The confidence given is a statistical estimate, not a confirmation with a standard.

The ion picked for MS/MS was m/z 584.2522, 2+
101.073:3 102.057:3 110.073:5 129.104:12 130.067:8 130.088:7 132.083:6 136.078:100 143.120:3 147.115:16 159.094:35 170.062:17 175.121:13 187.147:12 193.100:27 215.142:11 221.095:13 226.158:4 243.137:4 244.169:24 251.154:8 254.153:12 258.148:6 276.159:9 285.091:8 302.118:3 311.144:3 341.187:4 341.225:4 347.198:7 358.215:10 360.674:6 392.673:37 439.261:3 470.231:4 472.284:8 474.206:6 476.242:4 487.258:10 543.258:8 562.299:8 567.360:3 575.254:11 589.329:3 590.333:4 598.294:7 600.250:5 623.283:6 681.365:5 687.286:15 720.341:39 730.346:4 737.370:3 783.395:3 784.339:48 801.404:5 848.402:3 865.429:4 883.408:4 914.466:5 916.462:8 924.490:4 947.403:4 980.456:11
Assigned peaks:
* 136.08 = imm Y
* 175.12 = y1
* 193.10 = a2
* 221.10 = b2
* 360.67 = y6-CH4SO²⁺
* 392.67 = y6²⁺
* 474.21 = y7²⁺
* 600.25 = y4
* 623.28 = y5-CH4SO
* 687.29 = y5
* 720.34 = y6-CH4SO
* 784.34 = y6
* 883.41 = y7-CH4SO
* 947.40 = y7
Putative peptide: GYYPSYM[+15.9949]DR
Chance of being right: 0.99
Elemental formula: C52H70N12O17S
Mass error: +16.8 ppm
Bonds covered: 5 of 8
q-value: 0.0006
Observed mass: 1166.490 Da
Residues the ladder does not order: G1-Y2, Y6-D8

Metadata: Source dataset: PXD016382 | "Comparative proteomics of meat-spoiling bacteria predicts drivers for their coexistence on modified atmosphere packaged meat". The sample: material: bacterial cells; medium: meat simulation medium; time: exponential growth phase. Digestion: trypsin. Run on Q Exactive HF-X, fragmented with HCD.